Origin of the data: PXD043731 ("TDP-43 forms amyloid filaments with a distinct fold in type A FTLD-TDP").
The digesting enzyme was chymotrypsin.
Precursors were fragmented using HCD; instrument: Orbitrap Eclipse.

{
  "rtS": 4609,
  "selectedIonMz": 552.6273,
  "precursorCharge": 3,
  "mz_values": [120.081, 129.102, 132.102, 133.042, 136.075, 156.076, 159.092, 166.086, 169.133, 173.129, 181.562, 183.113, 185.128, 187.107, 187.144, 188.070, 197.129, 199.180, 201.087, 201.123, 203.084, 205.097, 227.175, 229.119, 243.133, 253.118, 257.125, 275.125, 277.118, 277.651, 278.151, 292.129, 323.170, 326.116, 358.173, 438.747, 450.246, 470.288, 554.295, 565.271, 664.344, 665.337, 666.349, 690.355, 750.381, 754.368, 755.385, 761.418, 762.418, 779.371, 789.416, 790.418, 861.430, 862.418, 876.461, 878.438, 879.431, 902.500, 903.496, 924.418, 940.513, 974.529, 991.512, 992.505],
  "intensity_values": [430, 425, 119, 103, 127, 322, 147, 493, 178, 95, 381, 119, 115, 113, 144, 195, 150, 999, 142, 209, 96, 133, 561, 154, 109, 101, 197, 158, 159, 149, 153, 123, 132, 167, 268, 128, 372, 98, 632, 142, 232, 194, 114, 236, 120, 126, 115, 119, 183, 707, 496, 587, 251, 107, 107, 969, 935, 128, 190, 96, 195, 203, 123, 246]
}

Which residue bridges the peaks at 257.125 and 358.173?
Taking the difference yields 101.048, in agreement with threonine (T), residue mass 101.048.

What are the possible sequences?
KLGFEDVIAEPVTTH, 99%

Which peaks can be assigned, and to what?
156.076 = y(1), 257.125 = y(2), 358.173 = y(3), 554.295 = y(5), 277.651 = y(5)^2+, 754.368 = y(7), 789.416 = b(7), 902.500 = b(8), 755.385 = y(14)-18^2+, 761.418 = a(7), 120.081 = Imm-F

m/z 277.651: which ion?
That peak, m/z 277.651, is y(5)^2+: the last 5 residues (PVTTH), charge 2+.

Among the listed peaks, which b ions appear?
b7 and b8.